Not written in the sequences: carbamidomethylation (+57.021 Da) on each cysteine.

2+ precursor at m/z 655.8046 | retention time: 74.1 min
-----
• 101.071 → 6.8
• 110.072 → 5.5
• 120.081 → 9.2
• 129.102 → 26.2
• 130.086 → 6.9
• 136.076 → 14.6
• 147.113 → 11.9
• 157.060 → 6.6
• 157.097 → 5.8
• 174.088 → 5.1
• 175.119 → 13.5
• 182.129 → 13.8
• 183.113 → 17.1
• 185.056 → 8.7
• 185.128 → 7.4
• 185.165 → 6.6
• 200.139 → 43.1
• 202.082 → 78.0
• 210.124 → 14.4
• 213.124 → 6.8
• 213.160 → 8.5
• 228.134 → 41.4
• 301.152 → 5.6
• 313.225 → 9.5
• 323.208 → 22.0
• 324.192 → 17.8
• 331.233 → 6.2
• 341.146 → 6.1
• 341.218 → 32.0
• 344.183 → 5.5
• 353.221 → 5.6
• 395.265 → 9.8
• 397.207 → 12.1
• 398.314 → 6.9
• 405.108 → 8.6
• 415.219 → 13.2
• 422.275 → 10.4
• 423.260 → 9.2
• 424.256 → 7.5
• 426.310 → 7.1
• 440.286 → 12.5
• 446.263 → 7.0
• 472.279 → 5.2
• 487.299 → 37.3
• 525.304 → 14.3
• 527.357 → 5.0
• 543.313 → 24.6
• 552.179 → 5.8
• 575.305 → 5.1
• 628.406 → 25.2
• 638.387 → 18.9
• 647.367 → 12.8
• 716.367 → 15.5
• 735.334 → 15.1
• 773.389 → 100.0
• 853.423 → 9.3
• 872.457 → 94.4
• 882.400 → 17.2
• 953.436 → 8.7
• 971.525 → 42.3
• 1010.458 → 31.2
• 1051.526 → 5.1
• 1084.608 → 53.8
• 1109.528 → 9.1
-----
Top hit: SNVGAFCEDLAK 99%
Molecular formula: C55H87N15O20S
Monoisotopic mass: 1309.5973 Da
Error: -2.0 ppm
Backbone bonds with an ion: 9 of 11
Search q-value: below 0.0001
Protein: Outer dense fiber protein 3 (DPMN_052261, A0A9D4CL53)
Neutral mass: 1309.595 Da
Order not shown by the fragments: S1-N2, L10-A11
Ions assigned:
-----
• 101.071 → 6.8 [none]
• 110.072 → 5.5 [none]
• 120.081 → 9.2 [immonium F]
• 129.102 → 26.2 [y1-18]
• 130.086 → 6.9 [y1-17]
• 136.076 → 14.6 [none]
• 147.113 → 11.9 [y1]
• 157.060 → 6.6 [none]
• 157.097 → 5.8 [none]
• 174.088 → 5.1 [a2]
• 175.119 → 13.5 [none]
• 182.129 → 13.8 [none]
• 183.113 → 17.1 [none]
• 185.056 → 8.7 [b2-17]
• 185.128 → 7.4 [none]
• 185.165 → 6.6 [none]
• 200.139 → 43.1 [y2-18]
• 202.082 → 78.0 [b2]
• 210.124 → 14.4 [none]
• 213.124 → 6.8 [none]
• 213.160 → 8.5 [none]
• 228.134 → 41.4 [internal-VGA]
• 301.152 → 5.6 [b3]
• 313.225 → 9.5 [y3-18]
• 323.208 → 22.0 [none]
• 324.192 → 17.8 [none]
• 331.233 → 6.2 [y3]
• 341.146 → 6.1 [b4-17]
• 341.218 → 32.0 [none]
• 344.183 → 5.5 [none]
• 353.221 → 5.6 [none]
• 395.265 → 9.8 [none]
• 397.207 → 12.1 [none]
• 398.314 → 6.9 [none]
• 405.108 → 8.6 [internal-CED]
• 415.219 → 13.2 [none]
• 422.275 → 10.4 [none]
• 423.260 → 9.2 [none]
• 424.256 → 7.5 [none]
• 426.310 → 7.1 [none]
• 440.286 → 12.5 [none]
• 446.263 → 7.0 [y4]
• 472.279 → 5.2 [none]
• 487.299 → 37.3 [none]
• 525.304 → 14.3 [none]
• 527.357 → 5.0 [none]
• 543.313 → 24.6 [none]
• 552.179 → 5.8 [internal-FCED]
• 575.305 → 5.1 [y5]
• 628.406 → 25.2 [none]
• 638.387 → 18.9 [none]
• 647.367 → 12.8 [none]
• 716.367 → 15.5 [none]
• 735.334 → 15.1 [y6]
• 773.389 → 100.0 [none]
• 853.423 → 9.3 [none]
• 872.457 → 94.4 [none]
• 882.400 → 17.2 [y7]
• 953.436 → 8.7 [y8]
• 971.525 → 42.3 [none]
• 1010.458 → 31.2 [y9]
• 1051.526 → 5.1 [none]
• 1084.608 → 53.8 [none]
• 1109.528 → 9.1 [y10]
-----

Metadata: Taxon: Dreissena rostriformis bugensis. Digestive gland lysed in urea/thiourea/CHAPS buffer, sonicated, reduced, alkylated and trypsin-digested in solution; nano-LC on PepMap C18 (50 cm) with 170 min gradient; Q Exactive HF-X data-dependent acquisition, top 15. The sample: material: digestive gland. Enzyme used for proteolysis: trypsin. Source instrument: Q Exactive HF-X.